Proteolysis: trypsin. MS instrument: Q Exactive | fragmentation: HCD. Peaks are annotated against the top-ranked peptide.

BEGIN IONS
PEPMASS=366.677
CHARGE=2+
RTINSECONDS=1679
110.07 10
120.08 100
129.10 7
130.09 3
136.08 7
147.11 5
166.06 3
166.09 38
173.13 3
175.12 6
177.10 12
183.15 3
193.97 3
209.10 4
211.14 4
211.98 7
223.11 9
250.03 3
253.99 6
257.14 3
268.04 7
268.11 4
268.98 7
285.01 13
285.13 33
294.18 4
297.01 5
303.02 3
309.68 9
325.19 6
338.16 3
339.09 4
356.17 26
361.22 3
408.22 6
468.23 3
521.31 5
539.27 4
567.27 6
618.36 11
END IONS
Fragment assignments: [(166.09, "y(1)+"), (223.11, "y(2)+"), (285.13, "b(2)+"), (356.17, "b(3)+"), (567.27, "b(6)+"), (338.16, "b(3)-H2O+"), (257.14, "a(2)+"), (539.27, "a(6)+"), (209.10, "HA internal"), (110.07, "Imm-H"), (120.08, "Imm-F")]
ID: FHAPGGF
Conf.: moderate
Alternative assignments: none
Measured neutral mass: 731.339 Da